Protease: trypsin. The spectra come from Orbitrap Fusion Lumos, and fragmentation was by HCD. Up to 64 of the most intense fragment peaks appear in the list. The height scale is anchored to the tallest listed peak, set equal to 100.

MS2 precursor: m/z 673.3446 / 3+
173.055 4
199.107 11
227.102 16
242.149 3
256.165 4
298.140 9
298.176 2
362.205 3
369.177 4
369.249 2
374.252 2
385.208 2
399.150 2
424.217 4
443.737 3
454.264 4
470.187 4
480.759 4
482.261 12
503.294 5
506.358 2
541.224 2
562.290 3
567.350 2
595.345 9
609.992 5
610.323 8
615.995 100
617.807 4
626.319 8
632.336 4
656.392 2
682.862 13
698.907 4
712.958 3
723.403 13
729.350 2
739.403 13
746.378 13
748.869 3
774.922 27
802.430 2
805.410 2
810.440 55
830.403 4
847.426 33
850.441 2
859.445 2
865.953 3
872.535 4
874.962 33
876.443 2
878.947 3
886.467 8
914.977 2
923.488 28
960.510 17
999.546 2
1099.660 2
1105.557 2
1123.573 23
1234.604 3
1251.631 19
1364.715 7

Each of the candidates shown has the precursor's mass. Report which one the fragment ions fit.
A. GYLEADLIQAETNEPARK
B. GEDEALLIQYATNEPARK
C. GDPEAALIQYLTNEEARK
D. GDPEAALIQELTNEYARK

Answer: C
Counting the matched b and y ions gives 1 for A, 3 for B, 23 for C and 16 for D.

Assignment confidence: almost certain
Peak annotations: 615.995 is y16³⁺, 810.440 is y14²⁺, 847.426 is y7, 874.962 is y15²⁺, 923.488 is y16²⁺, 774.922 is y13²⁺, 1123.573 is y9, 1251.631 is y10, 960.510 is y8, 227.102 is PE internal, 746.378 is y6, 682.862 is y11²⁺, 739.403 is y12²⁺, 482.261 is PEAAL internal, 199.107 is PE-CO internal, 595.345 is PEAALI internal, 298.140 is PEA internal, 626.319 is y10²⁺, 1364.715 is y11, 503.294 is y4, 369.177 is PEAA internal, 617.807 is y10-NH3²⁺, 256.165 is AAL internal, 173.055 is b2, 424.217 is y7²⁺, 632.336 is y5, 470.187 is b5, 830.403 is y7-NH3, 480.759 is y8²⁺, 562.290 is y9²⁺, 242.149 is IQ internal, 1234.604 is y10-NH3, 865.953 is y15-H2O²⁺, 729.350 is y6-NH3, 369.249 is AALI internal, 541.224 is b6, 1105.557 is y9-H2O, 385.208 is EAAL internal, 914.977 is y16-NH3²⁺, 374.252 is y3, 399.150 is b4